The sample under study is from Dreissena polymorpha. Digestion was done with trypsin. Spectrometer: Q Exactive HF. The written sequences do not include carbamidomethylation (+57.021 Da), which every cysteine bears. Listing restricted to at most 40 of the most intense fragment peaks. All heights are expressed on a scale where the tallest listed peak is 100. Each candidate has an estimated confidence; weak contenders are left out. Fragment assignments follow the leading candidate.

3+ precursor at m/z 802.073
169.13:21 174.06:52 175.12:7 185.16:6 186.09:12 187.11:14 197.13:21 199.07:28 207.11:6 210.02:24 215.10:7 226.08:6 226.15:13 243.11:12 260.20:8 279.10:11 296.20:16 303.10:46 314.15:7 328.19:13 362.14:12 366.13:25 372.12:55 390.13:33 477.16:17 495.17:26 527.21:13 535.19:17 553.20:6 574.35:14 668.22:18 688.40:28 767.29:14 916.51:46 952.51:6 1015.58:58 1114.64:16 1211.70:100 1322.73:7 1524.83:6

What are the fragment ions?
169.13 int. PV-CO, 174.06 b1, 186.09 int. AN, 187.11 int. DV-CO, 197.13 int. PV, 215.10 int. DV, 243.11 int. NQ, 260.20 y2, 279.10 int. YD, 296.20 int. PVV, 303.10 b2, 314.15 int. ANQ, 328.19 int. DVI, 362.14 a3, 366.13 int. SYD, 372.12 b3-H2O, 390.13 b3, 495.17 int. ESYD, 535.19 b4-H2O, 553.20 b4, 574.35 y6, 668.22 b5, 688.40 y7, 767.29 b6, 916.51 y9, 1015.58 y10, 1114.64 y11, 1211.70 y12, 1322.73 y13-NH3, 1524.83 y15

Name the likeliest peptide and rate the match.
[Acetyl]-MESYDVIANQPVVIDNGSGIIK
Probability correct: 0.99

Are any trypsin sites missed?
Missed sites: 0.